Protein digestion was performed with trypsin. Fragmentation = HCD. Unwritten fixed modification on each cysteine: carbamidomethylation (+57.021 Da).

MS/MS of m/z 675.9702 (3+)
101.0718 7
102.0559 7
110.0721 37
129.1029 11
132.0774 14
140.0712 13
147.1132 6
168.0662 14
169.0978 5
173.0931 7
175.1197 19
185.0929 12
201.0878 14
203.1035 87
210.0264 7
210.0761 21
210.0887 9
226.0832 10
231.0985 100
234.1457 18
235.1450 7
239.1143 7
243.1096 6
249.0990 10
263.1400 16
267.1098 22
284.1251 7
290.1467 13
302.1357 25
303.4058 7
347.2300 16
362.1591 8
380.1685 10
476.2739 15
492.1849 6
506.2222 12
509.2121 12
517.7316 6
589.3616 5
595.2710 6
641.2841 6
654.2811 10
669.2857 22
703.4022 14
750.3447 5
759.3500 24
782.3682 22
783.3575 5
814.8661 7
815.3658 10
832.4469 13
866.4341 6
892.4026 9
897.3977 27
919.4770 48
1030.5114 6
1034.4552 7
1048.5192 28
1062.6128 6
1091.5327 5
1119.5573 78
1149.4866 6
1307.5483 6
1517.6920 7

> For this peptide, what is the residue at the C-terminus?
R (arginine).

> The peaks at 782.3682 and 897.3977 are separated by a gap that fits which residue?
Observed difference: 115.0295. Matching residue: aspartate (D). Residue mass: 115.0269.

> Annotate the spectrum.
101.0718  imm. Q
102.0559  imm. E
110.0721  imm. H
175.1197  y1
226.0832  b2-NH3
243.1096  b2
290.1467  y2
362.1591  b3-H2O
380.1685  b3
492.1849  b4-NH3
506.2222  y4
509.2121  b4
517.7316  y8(2+)
595.2710  y15(3+)
654.2811  y11(2+)
669.2857  y5
750.3447  y13-H2O(2+)
759.3500  y13(2+)
782.3682  y6
814.8661  y14-H2O(2+)
815.3658  y14-H2O(2+) isotope
892.4026  y15(2+)
897.3977  y7
1034.4552  y8
1149.4866  y9
1307.5483  y11
1517.6920  y13

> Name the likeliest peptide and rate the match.
NQHEPISADHDLYSEDR (prob. 0.99)
Likely co-fragmented peptide: TEAESENLELSK, 2+, precursor 675.33. Ions: y1 147.1132, b2 231.0985, y2 234.1457, b3 302.1357, y3 347.2300, y4 476.2739, y5 589.3616, y6 703.4022, y7 832.4469, y8 919.4770, y9 1048.5192, y10 1119.5573